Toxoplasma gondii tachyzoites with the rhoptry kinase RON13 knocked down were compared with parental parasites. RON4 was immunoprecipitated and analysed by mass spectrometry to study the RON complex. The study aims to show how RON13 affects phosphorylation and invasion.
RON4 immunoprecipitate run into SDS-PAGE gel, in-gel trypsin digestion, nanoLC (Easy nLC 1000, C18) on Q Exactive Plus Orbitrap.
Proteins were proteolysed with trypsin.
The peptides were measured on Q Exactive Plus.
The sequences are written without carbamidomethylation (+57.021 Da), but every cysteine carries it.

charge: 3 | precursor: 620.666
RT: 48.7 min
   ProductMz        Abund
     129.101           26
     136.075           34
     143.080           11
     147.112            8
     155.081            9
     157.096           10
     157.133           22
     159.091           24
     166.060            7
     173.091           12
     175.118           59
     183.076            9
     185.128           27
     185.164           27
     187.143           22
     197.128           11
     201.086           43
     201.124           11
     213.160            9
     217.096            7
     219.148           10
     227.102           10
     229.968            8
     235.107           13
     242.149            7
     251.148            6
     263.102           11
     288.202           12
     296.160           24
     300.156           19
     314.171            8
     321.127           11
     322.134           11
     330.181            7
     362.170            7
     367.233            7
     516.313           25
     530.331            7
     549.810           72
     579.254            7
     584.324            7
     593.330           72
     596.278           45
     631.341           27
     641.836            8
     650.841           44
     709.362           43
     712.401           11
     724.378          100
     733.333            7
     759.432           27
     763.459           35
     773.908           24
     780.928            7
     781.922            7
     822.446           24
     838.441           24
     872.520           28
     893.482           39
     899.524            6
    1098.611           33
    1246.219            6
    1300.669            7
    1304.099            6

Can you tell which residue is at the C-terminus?
Residue: arginine (R).

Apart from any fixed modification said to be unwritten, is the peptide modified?
Nope.

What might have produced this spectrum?
EALVFDSPELKDVIER
How sure: secure, 99%

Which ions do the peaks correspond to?
AL-CO internal 157.133, a2+ 173.091, y1+ 175.118, b2-H2O+ 183.076, AL internal 185.128, LV-CO internal 185.164, b2+ 201.086, LV internal 213.160, PE internal 227.102, FD-CO internal 235.107, FD internal 263.102, b3-H2O+ 296.160, b3+ 314.171, VFD internal 362.170, y4+ 516.313, y9++ 549.810, y10-H2O++ 584.324, y10++ 593.330, y5+ 631.341, y11-H2O++ 641.836, y11++ 650.841, y12++ 724.378, y6+ 759.432, y13++ 773.908, y7+ 872.520, y9+ 1098.611, y11+ 1300.669

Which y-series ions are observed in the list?
y1, y4, y5, y6, y7, y9, y10, y11, y12 and y13.

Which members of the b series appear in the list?
b2 and b3.